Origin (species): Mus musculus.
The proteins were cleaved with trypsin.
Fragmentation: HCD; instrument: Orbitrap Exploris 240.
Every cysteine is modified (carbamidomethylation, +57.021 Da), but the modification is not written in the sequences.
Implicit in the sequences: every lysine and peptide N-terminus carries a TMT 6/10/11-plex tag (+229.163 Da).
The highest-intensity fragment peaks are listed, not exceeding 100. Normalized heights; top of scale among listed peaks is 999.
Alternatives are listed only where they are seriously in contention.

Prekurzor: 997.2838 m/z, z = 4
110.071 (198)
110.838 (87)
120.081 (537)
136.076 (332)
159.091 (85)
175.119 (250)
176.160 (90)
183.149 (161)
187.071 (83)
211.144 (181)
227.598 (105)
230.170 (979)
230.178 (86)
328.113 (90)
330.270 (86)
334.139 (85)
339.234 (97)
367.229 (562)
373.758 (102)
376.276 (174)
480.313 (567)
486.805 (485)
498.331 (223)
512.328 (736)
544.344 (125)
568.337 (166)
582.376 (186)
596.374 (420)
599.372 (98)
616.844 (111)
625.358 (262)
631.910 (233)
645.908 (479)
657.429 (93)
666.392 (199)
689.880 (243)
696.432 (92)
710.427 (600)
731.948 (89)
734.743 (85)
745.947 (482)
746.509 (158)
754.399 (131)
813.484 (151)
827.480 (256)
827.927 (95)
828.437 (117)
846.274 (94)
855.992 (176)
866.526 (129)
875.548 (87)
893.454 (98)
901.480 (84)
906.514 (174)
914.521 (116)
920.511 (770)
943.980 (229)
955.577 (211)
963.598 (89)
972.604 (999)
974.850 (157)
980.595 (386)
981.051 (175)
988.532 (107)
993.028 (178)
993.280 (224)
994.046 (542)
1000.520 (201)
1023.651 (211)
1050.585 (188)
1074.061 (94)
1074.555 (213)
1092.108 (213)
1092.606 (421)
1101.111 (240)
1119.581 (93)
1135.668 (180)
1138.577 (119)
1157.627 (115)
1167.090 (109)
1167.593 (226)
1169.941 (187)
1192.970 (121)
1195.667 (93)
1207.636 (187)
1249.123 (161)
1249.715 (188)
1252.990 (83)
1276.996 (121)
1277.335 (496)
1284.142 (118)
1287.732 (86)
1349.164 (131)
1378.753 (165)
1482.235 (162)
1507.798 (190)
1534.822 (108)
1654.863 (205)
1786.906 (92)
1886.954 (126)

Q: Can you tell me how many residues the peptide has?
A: Length: 27 residues.

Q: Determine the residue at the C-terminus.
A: That is arginine (R).

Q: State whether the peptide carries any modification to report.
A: No modification to report.

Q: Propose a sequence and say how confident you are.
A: HLWKPAVEAYGEFLTMFEENYPETLKR
Probability: 0.99

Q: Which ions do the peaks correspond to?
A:
972.604: y6
230.170: tag ion
920.511: b12(2+)
512.328: b4(2+)
710.427: b8(2+)
480.313: b2
367.229: b1
994.046: b13(2+)
120.081: imm F
486.805: y6(2+)
745.947: b9(2+)
645.908: b7(2+)
1092.606: b15-17(2+)
596.374: b6(2+)
136.076: imm Y
625.358: y8(2+)
827.480: b10(2+)
175.119: y1
689.880: y9(2+)
1101.111: b15(2+)
943.980: y13(2+)
1167.593: y17(2+) iso1
993.280: prec-17(4+) iso1
1074.555: y15(2+) iso1
1092.108: b15-18(2+)
955.577: y6-17
1023.651: b4
1654.863: y11
1000.520: y14(2+)
666.392: b3
110.071: imm H
1507.798: y10
1050.585: b14(2+)
1249.715: y8
1135.668: y7
993.028: prec-17(4+)
855.992: b11(2+)
568.337: y7(2+)
1378.753: y9
1482.235: y23(2+)
746.509: y4
754.399: y10(2+)
1886.954: y13
544.344: int WK
1138.577: y16(2+)
1284.142: y19(2+)
1157.627: b16-18(2+)
616.844: y8-17(2+)
1167.090: y17(2+)
373.758: y4(2+)
893.454: y12(2+)
339.234: a1
1074.061: y15(2+)
657.429: int LWK
875.548: y5
159.091: imm W
334.139: int GEF
187.071: int GE

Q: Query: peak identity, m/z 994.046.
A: The peak at m/z 994.046 is the ion b13(2+), which here means the first 13 residues (HLWKPAVEAYGEF), charge 2+.

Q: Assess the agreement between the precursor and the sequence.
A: Theoretical m/z = 997.2837, thus error = +0.1 ppm.